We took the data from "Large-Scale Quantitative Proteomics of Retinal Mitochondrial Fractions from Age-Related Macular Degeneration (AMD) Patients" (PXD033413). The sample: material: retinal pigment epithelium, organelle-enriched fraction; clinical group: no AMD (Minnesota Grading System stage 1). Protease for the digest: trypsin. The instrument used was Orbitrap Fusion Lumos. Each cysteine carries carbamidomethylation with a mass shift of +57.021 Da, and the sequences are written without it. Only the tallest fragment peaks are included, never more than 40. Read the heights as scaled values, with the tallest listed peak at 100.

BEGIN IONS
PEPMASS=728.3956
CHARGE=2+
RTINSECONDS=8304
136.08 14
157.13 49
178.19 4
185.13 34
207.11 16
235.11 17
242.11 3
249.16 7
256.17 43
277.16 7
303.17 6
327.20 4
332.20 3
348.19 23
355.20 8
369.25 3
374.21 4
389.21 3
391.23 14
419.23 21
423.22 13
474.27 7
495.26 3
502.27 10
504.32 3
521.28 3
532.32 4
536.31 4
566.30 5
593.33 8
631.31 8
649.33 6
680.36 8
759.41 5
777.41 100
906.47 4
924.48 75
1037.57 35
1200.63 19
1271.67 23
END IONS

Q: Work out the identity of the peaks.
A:
mz,ion
423.22,y3
536.31,y4
593.33,y5
680.36,y6
777.41,y7
389.21,y7^2
924.48,y8
1037.57,y9
1200.63,y10
1271.67,y11
185.13,b2
256.17,b3
419.23,b4
532.32,b5
759.41,y7-18
906.47,y8-18
157.13,a2
391.23,a4
504.32,a5
207.11,AY-28 internal
235.11,AY internal
242.11,PSG internal
249.16,YL-28 internal
277.16,YL internal
348.19,IAY internal
355.20,PSGL internal
495.26,AYLF internal
502.27,PSGLF internal
521.28,YLFP internal
631.31,PSGLFE internal
136.08,imm(Y)

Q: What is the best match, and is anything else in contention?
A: {"AIAYLFPSGLFEK": 0.99}

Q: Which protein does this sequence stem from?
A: Small ribosomal subunit protein uS9m (MRPS9, P82933), residues 107 to 119.